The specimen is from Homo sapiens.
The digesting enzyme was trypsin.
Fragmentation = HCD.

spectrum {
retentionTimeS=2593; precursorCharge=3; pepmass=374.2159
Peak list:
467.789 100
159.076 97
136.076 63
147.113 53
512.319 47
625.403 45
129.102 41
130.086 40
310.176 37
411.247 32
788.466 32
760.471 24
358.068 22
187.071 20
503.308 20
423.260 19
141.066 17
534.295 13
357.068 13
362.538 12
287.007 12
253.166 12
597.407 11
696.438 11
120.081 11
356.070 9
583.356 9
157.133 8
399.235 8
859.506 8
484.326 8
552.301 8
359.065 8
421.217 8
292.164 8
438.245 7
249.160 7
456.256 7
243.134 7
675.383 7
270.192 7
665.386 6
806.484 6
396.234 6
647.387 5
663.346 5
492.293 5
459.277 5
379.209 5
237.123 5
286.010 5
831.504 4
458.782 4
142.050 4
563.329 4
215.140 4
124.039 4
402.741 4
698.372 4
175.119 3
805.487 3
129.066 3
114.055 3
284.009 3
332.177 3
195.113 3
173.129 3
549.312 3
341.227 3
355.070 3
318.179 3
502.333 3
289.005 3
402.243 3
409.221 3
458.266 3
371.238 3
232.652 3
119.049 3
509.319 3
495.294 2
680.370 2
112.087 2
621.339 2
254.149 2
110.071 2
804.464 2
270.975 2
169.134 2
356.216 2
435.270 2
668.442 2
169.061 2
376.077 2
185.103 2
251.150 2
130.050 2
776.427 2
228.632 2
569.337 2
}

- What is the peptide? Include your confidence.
  - DALRLELYK	firm, 99%

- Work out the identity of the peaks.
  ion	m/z
y7^2	467.789
a2	159.076
Y immonium	136.076
y1	147.113
internal LRLE	512.319
y1-H2O	129.102
y1-NH3	130.086
y2	310.176
y6^2	411.247
b2	187.071
y8^2	503.308
y3	423.260
y4-H2O	534.295
internal RLE	399.235
y4	552.301
y2-H2O	292.164
b4-H2O	438.245
b4	456.256
internal LE	243.134
internal LR	270.192
y5	665.386
y7-NH3^2	459.277
y7-H2O^2	458.782
internal LE-CO	215.140
internal ALR	341.227
y6-H2O^2	402.243
b6-H2O	680.370
R-NH3 immonium	112.087
y6-NH3	804.464
internal LEL	356.216
b2-H2O	169.061
b4^2	228.632
b5	569.337